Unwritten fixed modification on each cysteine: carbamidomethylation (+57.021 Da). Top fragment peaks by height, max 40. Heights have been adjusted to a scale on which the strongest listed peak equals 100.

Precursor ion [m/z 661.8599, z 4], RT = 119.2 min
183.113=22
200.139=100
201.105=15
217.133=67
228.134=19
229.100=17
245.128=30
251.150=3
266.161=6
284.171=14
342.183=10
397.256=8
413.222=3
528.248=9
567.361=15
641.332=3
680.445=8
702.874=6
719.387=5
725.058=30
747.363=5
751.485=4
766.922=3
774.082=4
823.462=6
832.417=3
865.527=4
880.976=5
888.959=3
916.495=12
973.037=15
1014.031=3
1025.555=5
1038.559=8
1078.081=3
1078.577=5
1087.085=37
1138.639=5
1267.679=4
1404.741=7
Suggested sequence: NLPFPMLADIKHELCNALGILHK (uncertain, 50%) or NLPFPMLADLKHELCNALGILHK (uncertain, 50%)
Measured neutral mass: 2643.410 Da
Marked peaks, taking the likeliest candidate:
200.14  a2
217.13  internal PF-28
1087.09  y19^2+
245.13  internal PF
725.06  y19^3+
228.13  b2
229.10  internal PM
567.36  y5
973.04  y17^2+
201.11  internal PM-28
284.17  y2
916.50  y16^2+
342.18  internal PFP
528.25  internal PMLAD
680.45  y6
1038.56  y18^2+
397.26  y3
1404.74  y12
823.46  y14^2+
266.16  y2-18
702.87  y12^2+
880.98  y15^2+
1025.56  y9
1078.58  y19-17^2+
1138.64  y10
1267.68  y11
865.53  y8
774.08  y20^3+
751.49  y7
1078.08  y19-18^2+
641.33  internal PMLADI
766.92  y13^2+
413.22  internal PMLA
251.15  internal LH

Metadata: Derived from Myxococcus xanthus DK 1622. Recorded for this sample: strain: DK1622 derivative. The peptides result from digestion with trypsin. Instrument | Q Exactive.